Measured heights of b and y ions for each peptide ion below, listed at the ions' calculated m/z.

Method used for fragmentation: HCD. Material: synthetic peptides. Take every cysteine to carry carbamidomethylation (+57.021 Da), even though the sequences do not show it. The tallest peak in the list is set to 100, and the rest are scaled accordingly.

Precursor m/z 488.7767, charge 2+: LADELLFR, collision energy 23
- 175.119 / 4 "y1"
- 185.128 / 44 "b2"
- 300.155 / 9 "b3"
- 322.187 / 13 "y2"
- 339.203 / 1 "y5²⁺"
- 396.716 / 3 "y6²⁺"
- 429.198 / 8 "b4"
- 432.235 / 2 "y7²⁺"
- 435.271 / 20 "y3"
- 542.282 / 7 "b5"
- 548.355 / 17 "y4"
- 655.366 / 4 "b6"
- 677.398 / 13 "y5"
- 792.425 / 100 "y6"
- 802.435 / 1 "b7"
- 863.462 / 35 "y7"

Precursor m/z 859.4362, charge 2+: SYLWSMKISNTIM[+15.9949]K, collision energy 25
- 147.113 / 30 "y1"
- 251.103 / 97 "b2"
- 294.148 / 100 "y2"
- 364.187 / 79 "b3"
- 508.280 / 17 "y4"
- 550.266 / 21 "b4"
- 622.323 / 16 "y5"
- 637.298 / 24 "b5"
- 656.324 / 13 "b11²⁺"
- 677.846 / 91 "y11²⁺"
- 709.355 / 64 "y6"
- 734.389 / 62 "y12²⁺"
- 822.439 / 46 "y7"
- 950.534 / 47 "y8"
- 1009.518 / 54 "b8"
- 1081.574 / 36 "y9"
- 1096.550 / 12 "b9"
- 1168.606 / 93 "y10"
- 1311.640 / 20 "b11"
- 1354.686 / 32 "y11"
- 1424.724 / 32 "b12"
- 1571.760 / 11 "b13"

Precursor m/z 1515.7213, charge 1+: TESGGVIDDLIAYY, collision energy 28
- 318.130 / 2 "b3"
- 345.145 / 3 "y2"
- 375.151 / 2 "b4"
- 416.182 / 3 "y3"
- 432.173 / 4 "b5"
- 529.266 / 14 "y4"
- 531.241 / 31 "b6"
- 642.350 / 5 "y5"
- 644.325 / 37 "b7"
- 757.377 / 26 "y6"
- 759.352 / 26 "b8"
- 874.379 / 61 "b9"
- 985.488 / 4 "y8"
- 987.463 / 100 "b10"
- 1100.547 / 67 "b11"
- 1171.584 / 52 "b12"
- 1334.647 / 28 "b13"